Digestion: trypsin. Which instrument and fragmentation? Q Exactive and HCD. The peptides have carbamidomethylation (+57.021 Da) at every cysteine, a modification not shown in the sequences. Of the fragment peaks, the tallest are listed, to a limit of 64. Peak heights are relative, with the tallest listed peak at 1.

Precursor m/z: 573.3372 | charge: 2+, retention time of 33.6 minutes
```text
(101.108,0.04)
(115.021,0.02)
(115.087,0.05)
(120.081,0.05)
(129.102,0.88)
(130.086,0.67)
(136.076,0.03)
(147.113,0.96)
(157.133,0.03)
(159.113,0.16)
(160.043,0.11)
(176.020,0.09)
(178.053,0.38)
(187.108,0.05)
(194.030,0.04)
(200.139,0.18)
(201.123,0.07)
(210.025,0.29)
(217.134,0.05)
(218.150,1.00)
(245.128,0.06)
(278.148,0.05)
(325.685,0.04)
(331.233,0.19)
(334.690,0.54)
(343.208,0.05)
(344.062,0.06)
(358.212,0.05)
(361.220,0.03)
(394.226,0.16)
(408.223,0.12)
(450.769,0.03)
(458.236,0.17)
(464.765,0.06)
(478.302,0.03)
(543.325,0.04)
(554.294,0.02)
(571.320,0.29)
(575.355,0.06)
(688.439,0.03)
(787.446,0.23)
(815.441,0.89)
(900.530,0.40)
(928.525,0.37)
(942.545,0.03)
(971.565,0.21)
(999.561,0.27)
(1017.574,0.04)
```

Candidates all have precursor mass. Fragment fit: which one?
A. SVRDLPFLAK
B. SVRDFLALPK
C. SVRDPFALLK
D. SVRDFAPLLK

Answer: A (SVRDLPFLAK).

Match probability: 99%
Matched peaks:
  101.108 K immonium
  120.081 F immonium
  129.102 y1-H2O
  130.086 y1-NH3
  147.113 y1
  159.113 a2
  187.108 b2
  200.139 y2-H2O
  201.123 y2-NH3
  217.134 internal PF-CO
  218.150 y2
  245.128 internal PF
  325.685 b6-H2O++
  331.233 y3
  334.690 b6++
  343.208 b3
  358.212 internal LPF
  408.223 b7++
  458.236 b4
  464.765 b8++
  478.302 y4
  543.325 a5
  554.294 b5-NH3
  571.320 b5
  575.355 y5
  688.439 y6
  787.446 a7
  815.441 b7
  900.530 a8
  928.525 b8
  942.545 y8-NH3
  971.565 a9
  999.561 b9